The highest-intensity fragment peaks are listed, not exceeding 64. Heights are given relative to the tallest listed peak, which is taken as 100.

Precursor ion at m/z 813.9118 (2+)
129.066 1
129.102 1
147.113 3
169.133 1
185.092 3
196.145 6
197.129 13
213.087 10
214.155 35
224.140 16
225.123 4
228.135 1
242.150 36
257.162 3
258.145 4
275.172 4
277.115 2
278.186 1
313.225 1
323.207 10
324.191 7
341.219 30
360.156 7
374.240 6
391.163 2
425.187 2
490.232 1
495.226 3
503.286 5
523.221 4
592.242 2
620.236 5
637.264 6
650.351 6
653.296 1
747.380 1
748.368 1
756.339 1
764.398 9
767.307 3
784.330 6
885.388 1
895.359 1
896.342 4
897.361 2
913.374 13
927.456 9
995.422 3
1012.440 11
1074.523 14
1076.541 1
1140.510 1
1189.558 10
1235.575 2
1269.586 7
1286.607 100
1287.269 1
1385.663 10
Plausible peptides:
1. QLVPDFYNFEVQK, firm, 99%
Mods: none; Formula: C77H111N17O22; Intensity explained: 85%; Bonds covered: 11 of 12; Protein: DNA replication factor Cdt1 (LOC113501262, A0A7E5WBR5); Residues: 296-308
Assigned peaks:
y1-H2O: 129.102
y1: 147.113
int(VP-CO): 169.133
int(PD-CO): 185.092
int(VP): 197.129
int(PD): 213.087
a2: 214.155
b2-H2O: 224.140
b2-NH3: 225.123
int(VQ): 228.135
b2: 242.150
y2-H2O: 257.162
y2-NH3: 258.145
y2: 275.172
a3: 313.225
b3-H2O: 323.207
b3-NH3: 324.191
b3: 341.219
int(PDF): 360.156
y3: 374.240
int(NFE): 391.163
int(NFEV): 490.232
y4: 503.286
int(PDFY): 523.221
int(PDFYN): 637.264
y5: 650.351
y6: 764.398
int(PDFYNF): 784.330
y7: 927.456
y8: 1074.523
y9: 1189.558
b10-H2O: 1235.575
y10-NH3: 1269.586
y10: 1286.607
y11: 1385.663

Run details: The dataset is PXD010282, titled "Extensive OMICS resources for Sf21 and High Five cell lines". Organisms in this study: Spodoptera frugiperda and Trichoplusia ni. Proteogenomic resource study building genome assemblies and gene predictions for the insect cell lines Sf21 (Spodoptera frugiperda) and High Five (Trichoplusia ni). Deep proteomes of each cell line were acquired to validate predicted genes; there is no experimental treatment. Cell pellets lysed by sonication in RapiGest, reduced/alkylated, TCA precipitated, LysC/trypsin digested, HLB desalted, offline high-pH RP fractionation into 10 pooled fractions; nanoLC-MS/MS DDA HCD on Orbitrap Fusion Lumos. Recorded for this sample: strain: High Five; material: cells; extract: tryptic peptides, high pH reversed-phase prefractionated; method: MaxQuant Andromeda peak list, HCD FTMS. Enzymatic digestion was performed using trypsin. Multiply charged fragments may be listed at their singly charged m/z, since the data were charge-deconvoluted.